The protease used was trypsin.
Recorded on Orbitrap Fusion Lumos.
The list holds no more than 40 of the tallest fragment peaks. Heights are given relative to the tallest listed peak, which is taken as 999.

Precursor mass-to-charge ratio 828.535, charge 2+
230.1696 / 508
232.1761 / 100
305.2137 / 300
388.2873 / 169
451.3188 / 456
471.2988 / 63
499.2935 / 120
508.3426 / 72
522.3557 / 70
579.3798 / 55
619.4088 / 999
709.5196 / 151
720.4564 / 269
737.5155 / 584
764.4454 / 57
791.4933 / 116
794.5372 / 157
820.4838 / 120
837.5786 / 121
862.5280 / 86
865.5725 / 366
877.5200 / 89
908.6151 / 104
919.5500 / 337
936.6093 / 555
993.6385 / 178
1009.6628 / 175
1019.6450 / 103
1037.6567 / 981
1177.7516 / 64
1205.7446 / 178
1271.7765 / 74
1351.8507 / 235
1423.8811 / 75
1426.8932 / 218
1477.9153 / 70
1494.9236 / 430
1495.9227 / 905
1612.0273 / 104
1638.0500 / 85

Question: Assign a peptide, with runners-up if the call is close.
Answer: [TMTpro]-K[TMTpro]GAATPAK[TMTpro]
Posterior probability: 0.99

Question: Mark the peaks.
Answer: cleaved tag = 305.2137; y1 = 451.3188; y2 = 522.3557; y3 = 619.4088; a1 = 709.5196; y4 = 720.4564; b1 = 737.5155; y5 = 791.4933; b2 = 794.5372; a3 = 837.5786; y6 = 862.5280; b3 = 865.5725; a4 = 908.6151; y7 = 919.5500; b4 = 936.6093; a5 = 1009.6628; b5-H2O = 1019.6450; b5 = 1037.6567; a7 = 1177.7516; b7 = 1205.7446

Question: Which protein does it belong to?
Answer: Nucleolin (Ncl, P09405), residues 125 to 132.